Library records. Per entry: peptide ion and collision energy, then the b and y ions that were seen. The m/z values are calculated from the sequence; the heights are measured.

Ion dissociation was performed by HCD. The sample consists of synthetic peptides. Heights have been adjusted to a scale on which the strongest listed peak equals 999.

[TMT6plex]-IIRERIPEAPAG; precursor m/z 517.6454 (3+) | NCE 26
244.129 ... 666 (y3+)
306.723 ... 111 (b3++)
315.166 ... 148 (y4+)
371.245 ... 55 (b4++)
449.295 ... 167 (b5++)
505.837 ... 130 (b6++)
541.262 ... 111 (y6+)
554.364 ... 19 (b7++)
618.885 ... 832 (b8++)
654.404 ... 999 (b9++)
738.448 ... 74 (b11++)
810.447 ... 37 (y8+)
939.489 ... 55 (y9+)

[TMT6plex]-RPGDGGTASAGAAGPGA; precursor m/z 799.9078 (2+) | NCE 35
244.129 ... 210 (y3+)
301.151 ... 120 (y4+)
372.188 ... 539 (y5+)
386.271 ... 500 (b1+)
443.225 ... 40 (y6+)
471.254 ... 100 (b8++)
500.246 ... 90 (y7+)
514.770 ... 280 (b9++)
550.288 ... 300 (b10++)
571.283 ... 40 (y8+)
578.799 ... 999 (b11++)
614.318 ... 889 (b12++)
649.836 ... 60 (b13++)
655.372 ... 919 (b4+)
678.347 ... 70 (b14++)
755.384 ... 440 (b16++)
941.500 ... 110 (b8+)
944.443 ... 40 (y13+)
1028.532 ... 160 (b9+)
1099.569 ... 230 (b10+)
1156.591 ... 380 (b11+)
1227.628 ... 559 (b12+)
1355.687 ... 40 (b14+)

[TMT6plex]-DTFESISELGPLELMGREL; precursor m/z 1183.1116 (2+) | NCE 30
345.197 ... 639 (b1+)
417.246 ... 50 (y3+)
446.245 ... 270 (b2+)
474.267 ... 280 (y4+)
593.313 ... 280 (b3+)
605.308 ... 230 (y5+)
718.392 ... 440 (y6+)
722.356 ... 699 (b4+)
809.388 ... 470 (b5+)
847.434 ... 150 (y7+)
922.472 ... 509 (b6+)
1009.504 ... 290 (b7+)
1053.043 ... 549 (b17++)
1057.571 ... 320 (y9+)
1114.593 ... 999 (y10+)
1117.564 ... 899 (b18++)
1138.547 ... 699 (b8+)
1227.677 ... 579 (y11+)
1251.631 ... 779 (b9+)
1308.652 ... 350 (b10+)
1356.719 ... 170 (y12+)
1443.751 ... 639 (y13+)
1518.789 ... 80 (b12+)
1556.835 ... 190 (y14+)
1643.867 ... 480 (y15+)
1647.832 ... 230 (b13+)
1772.910 ... 80 (y16+)
1919.978 ... 120 (y17+)

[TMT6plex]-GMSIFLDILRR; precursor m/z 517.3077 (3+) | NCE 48
166.114 ... 30 (y2++)
175.119 ... 769 (y1+)
222.656 ... 40 (y3++)
279.198 ... 320 (y4++)
287.192 ... 160 (b1+)
331.220 ... 40 (y2+)
393.253 ... 30 (y6++)
418.232 ... 360 (b2+)
444.304 ... 60 (y3+)
505.264 ... 999 (b3+)
557.388 ... 50 (y4+)
618.348 ... 440 (b4+)
672.415 ... 40 (y5+)
765.417 ... 150 (b5+)
993.528 ... 60 (b7+)

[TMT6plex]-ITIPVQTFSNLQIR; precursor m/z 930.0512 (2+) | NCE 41
175.119 ... 240 (y1+)
288.203 ... 50 (y2+)
343.254 ... 659 (b1+)
416.262 ... 40 (y3+)
444.302 ... 999 (b2+)
557.386 ... 360 (b3+)
654.439 ... 20 (b4+)
730.421 ... 60 (y6+)
753.507 ... 110 (b5+)
877.489 ... 50 (y7+)
881.566 ... 40 (b6+)
978.537 ... 60 (y8+)
982.613 ... 30 (b7+)
1106.595 ... 60 (y9+)
1205.664 ... 40 (y10+)
1302.716 ... 390 (y11+)
1415.801 ... 40 (y12+)
1516.848 ... 80 (y13+)

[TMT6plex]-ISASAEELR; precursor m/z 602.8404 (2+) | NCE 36
175.119 ... 699 (y1+)
288.203 ... 999 (y2+)
343.254 ... 360 (b1+)
417.246 ... 190 (y3+)
430.286 ... 140 (b2+)
501.323 ... 130 (b3+)
546.288 ... 20 (y4+)
588.355 ... 250 (b4+)
617.325 ... 40 (y5+)
659.393 ... 320 (b5+)
704.357 ... 80 (y6+)
775.394 ... 100 (y7+)
788.435 ... 490 (b6+)
862.427 ... 480 (y8+)
917.478 ... 649 (b7+)
1030.562 ... 120 (b8+)

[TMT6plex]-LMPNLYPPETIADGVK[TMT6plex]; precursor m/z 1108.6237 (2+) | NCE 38
343.254 ... 969 (b1+)
376.276 ... 430 (y1+)
474.295 ... 999 (b2+)
532.366 ... 959 (y3+)
571.348 ... 50 (b3+)
628.358 ... 140 (y10++)
647.393 ... 160 (y4+)
685.390 ... 380 (b4+)
718.430 ... 220 (y5+)
798.474 ... 460 (b5+)
831.514 ... 60 (y6+)
932.561 ... 100 (y7+)
961.538 ... 360 (b6+)
1058.591 ... 10 (b7+)
1061.604 ... 30 (y8+)
1158.657 ... 120 (y9+)
1255.710 ... 559 (y10+)
1418.773 ... 50 (y11+)
1645.900 ... 10 (y13+)
1742.953 ... 20 (y14+)

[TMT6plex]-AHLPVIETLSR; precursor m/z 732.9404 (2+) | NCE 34
175.119 ... 210 (y1+)
262.151 ... 30 (y2+)
301.207 ... 420 (b1+)
374.239 ... 130 (b5++)
375.235 ... 20 (y3+)
430.781 ... 80 (b6++)
438.266 ... 759 (b2+)
476.283 ... 220 (y4+)
495.303 ... 120 (b7++)
545.827 ... 90 (b8++)
551.350 ... 619 (b3+)
582.840 ... 50 (y10++)
602.369 ... 20 (b9++)
605.325 ... 30 (y5+)
645.885 ... 10 (b10++)
648.403 ... 20 (b4+)
718.409 ... 50 (y6+)
747.471 ... 90 (b5+)
817.478 ... 30 (y7+)
860.556 ... 50 (b6+)
914.531 ... 999 (y8+)
989.598 ... 70 (b7+)
1027.615 ... 180 (y9+)
1164.674 ... 200 (y10+)
1290.762 ... 30 (b10+)

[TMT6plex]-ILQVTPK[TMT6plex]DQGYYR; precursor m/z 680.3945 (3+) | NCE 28
175.119 ... 150 (y1+)
338.182 ... 20 (y2+)
343.254 ... 230 (b1+)
456.338 ... 100 (b2+)
558.267 ... 20 (y4+)
584.397 ... 120 (b3+)
619.915 ... 70 (b7++)
628.335 ... 190 (y8++)
677.429 ... 999 (b8++)
678.859 ... 90 (y9++)
683.465 ... 90 (b4+)
686.326 ... 460 (y5+)
728.393 ... 60 (y10++)
741.458 ... 40 (b9++)
769.969 ... 60 (b10++)
784.513 ... 50 (b5+)
792.423 ... 80 (y11++)
801.353 ... 20 (y6+)
848.965 ... 210 (y12++)
851.501 ... 70 (b11++)
933.032 ... 90 (b12++)
1255.663 ... 20 (y8+)

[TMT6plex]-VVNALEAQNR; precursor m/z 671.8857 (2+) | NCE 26
175.119 ... 280 (y1+)
289.162 ... 70 (y2+)
329.239 ... 779 (b1+)
417.220 ... 100 (y3+)
428.307 ... 390 (b2+)
488.258 ... 869 (y4+)
542.350 ... 180 (b3+)
613.387 ... 270 (b4+)
617.300 ... 100 (y5+)
726.471 ... 340 (b5+)
730.384 ... 200 (y6+)
801.421 ... 150 (y7+)
855.514 ... 979 (b6+)
915.464 ... 549 (y8+)
926.551 ... 250 (b7+)
1014.533 ... 999 (y9+)
1054.609 ... 250 (b8+)
1168.652 ... 230 (b9+)